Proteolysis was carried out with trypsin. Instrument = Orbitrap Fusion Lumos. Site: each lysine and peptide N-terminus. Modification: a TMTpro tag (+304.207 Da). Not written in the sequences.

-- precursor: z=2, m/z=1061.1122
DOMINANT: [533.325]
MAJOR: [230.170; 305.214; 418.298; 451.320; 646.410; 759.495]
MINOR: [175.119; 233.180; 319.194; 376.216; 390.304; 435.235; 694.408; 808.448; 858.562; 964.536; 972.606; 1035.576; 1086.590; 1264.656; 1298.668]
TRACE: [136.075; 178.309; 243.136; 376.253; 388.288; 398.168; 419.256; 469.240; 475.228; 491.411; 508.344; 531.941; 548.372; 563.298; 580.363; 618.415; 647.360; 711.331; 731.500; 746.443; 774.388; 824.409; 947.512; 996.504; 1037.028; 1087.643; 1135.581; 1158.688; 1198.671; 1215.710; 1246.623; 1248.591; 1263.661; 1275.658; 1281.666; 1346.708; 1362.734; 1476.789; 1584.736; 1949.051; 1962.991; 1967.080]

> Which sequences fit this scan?
LDILVNNAGVNNEK - secure

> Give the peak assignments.
305.214 [whole tag] | 390.304 [a(1)] | 418.298 [b(1)] | 451.320 [y(1)] | 533.325 [b(2)] | 580.363 [y(2)] | 618.415 [a(3)] | 646.410 [b(3)] | 694.408 [y(3)] | 731.500 [a(4)] | 759.495 [b(4)] | 808.448 [y(4)] | 858.562 [b(5)] | 947.512 [y(6)-NH3] | 964.536 [y(6)] | 972.606 [b(6)] | 1035.576 [y(7)] | 1263.661 [y(9)] | 1362.734 [y(10)]

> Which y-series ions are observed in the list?
y1, y2, y3, y4, y6, y7, y9 and y10.

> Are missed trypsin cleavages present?
None present.